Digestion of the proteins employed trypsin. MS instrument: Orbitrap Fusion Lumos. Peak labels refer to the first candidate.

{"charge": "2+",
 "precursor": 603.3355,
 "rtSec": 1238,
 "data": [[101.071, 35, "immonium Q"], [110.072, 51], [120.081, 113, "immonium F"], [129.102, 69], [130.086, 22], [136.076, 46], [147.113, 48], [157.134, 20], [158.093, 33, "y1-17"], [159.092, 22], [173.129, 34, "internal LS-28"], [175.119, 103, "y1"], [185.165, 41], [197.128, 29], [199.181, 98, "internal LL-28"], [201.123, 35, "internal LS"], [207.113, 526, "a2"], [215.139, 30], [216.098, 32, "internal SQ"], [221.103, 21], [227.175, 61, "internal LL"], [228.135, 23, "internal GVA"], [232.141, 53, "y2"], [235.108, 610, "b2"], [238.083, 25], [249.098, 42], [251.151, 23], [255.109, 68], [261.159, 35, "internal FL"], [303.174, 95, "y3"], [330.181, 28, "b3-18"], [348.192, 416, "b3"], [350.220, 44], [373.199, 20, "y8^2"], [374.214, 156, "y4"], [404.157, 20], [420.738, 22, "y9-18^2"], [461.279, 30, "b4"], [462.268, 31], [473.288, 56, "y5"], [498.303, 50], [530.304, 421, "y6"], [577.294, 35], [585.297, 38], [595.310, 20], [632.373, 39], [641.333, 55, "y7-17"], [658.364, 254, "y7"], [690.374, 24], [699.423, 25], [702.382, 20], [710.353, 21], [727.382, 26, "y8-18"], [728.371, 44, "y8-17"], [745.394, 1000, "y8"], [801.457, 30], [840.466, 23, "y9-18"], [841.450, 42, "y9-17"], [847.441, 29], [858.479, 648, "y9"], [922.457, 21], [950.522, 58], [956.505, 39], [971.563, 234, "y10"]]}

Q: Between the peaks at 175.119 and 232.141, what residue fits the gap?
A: The spacing comes out at 57.022. That corresponds to glycine (G), residue mass 57.021.

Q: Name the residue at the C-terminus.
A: Arginine, i.e. R.

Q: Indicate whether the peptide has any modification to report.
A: Nope.

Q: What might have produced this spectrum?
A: SFLLSQGVAAGR
P(correct): 99%